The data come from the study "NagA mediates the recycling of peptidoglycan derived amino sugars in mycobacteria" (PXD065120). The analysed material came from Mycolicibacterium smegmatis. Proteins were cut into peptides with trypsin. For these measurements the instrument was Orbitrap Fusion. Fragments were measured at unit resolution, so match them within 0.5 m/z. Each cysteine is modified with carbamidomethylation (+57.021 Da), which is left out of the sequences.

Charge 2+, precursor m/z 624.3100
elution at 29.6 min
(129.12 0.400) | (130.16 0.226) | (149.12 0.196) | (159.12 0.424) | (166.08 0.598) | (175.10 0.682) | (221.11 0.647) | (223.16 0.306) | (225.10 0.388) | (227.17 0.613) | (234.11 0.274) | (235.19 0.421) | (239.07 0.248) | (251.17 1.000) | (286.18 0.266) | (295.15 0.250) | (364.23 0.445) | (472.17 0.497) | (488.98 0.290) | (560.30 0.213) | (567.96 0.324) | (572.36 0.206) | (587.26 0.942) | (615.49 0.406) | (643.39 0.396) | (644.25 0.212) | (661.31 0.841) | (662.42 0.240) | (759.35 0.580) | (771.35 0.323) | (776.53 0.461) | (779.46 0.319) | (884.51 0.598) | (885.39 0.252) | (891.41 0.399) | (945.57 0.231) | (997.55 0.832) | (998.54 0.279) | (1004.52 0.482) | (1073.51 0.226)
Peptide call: SRLDDTAWQR - confident, 99%
Calculated monoisotopic mass: 1246.6054 Da
Precursor mass error: -0.0 ppm
Intensity explained: 44%
Bonds covered: 8 of 9
Protein match: Trans-aconitate 2-methyltransferase (tam, I7G3M9)
Location: 210-219
Organism: Mycolicibacterium smegmatis
Peak annotations:
| m/z | ion |
|---|---|
| 587.26 | b5 |
| 661.31 | y5 |
| 175.10 | y1 |
| 227.17 | b2-NH3 |
| 759.35 | b7 |
| 472.17 | b4 |
| 1004.52 | y8 |
| 776.53 | y6 |
| 159.12 | imm(W) |
| 615.49 | precursor-H2O++ |
| 891.41 | y7 |
| 286.18 | y2-NH3 |
| 662.42 | y5 iso1 |
| 945.57 | b8 |
| 1073.51 | b9 |
| 560.30 | y4 |